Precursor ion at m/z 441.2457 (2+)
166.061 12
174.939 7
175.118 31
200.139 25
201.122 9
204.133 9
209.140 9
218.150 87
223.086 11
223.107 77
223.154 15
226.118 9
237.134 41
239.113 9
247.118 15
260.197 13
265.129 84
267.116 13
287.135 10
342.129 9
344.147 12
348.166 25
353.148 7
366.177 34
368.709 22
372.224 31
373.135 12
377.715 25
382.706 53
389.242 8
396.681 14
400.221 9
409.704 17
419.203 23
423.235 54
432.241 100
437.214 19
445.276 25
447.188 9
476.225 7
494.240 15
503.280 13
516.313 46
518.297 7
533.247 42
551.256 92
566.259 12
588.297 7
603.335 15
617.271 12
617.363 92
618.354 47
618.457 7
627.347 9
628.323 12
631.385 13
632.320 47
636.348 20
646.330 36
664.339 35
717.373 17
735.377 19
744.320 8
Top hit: [Formyl]-VHTAGGIAK (prob. 0.90)
Molecular formula: C38H64N12O12 | Error: +0.2 ppm | Explained intensity: 60% | Bonds covered: 8 of 8 | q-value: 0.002 | Source protein: Bacterio-opsin activator (aq_2056, O67839)
Annotated peaks:
166.061 12 unassigned
174.939 7 unassigned
175.118 31 unassigned
200.139 25 y_2-18
201.122 9 y_2-17
204.133 9 unassigned
209.140 9 unassigned
218.150 87 y_2
223.086 11 unassigned
223.107 77 unassigned
223.154 15 unassigned
226.118 9 unassigned
237.134 41 a_2
239.113 9 HT internal
247.118 15 b_2-18
260.197 13 unassigned
265.129 84 b_2
267.116 13 unassigned
287.135 10 TAGG internal
342.129 9 unassigned
344.147 12 unassigned
348.166 25 b_3-18
353.148 7 unassigned
366.177 34 b_3
368.709 22 y_8-18(2+)
372.224 31 unassigned
373.135 12 unassigned
377.715 25 y_8(2+)
382.706 53 unassigned
389.242 8 unassigned
396.681 14 unassigned
400.221 9 unassigned
409.704 17 unassigned
419.203 23 b_4-18
423.235 54 unassigned
432.241 100 prec-18(2+)
437.214 19 b_4
445.276 25 y_5
447.188 9 unassigned
476.225 7 b_5-18
494.240 15 b_5
503.280 13 unassigned
516.313 46 y_6
518.297 7 unassigned
533.247 42 b_6-18
551.256 92 b_6
566.259 12 unassigned
588.297 7 unassigned
603.335 15 unassigned
617.271 12 unassigned
617.363 92 y_7
618.354 47 unassigned
618.457 7 unassigned
627.347 9 unassigned
628.323 12 unassigned
631.385 13 unassigned
632.320 47 unassigned
636.348 20 a_7
646.330 36 b_7-18
664.339 35 b_7
717.373 17 b_8-18
735.377 19 b_8
744.320 8 unassigned

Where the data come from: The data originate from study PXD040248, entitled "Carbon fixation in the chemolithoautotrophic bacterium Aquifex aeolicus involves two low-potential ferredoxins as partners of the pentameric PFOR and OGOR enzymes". The sample was obtained from Aquifex aeolicus. Peptides were produced with trypsin as the protease. Fragmentation: HCD; instrument: Q Exactive.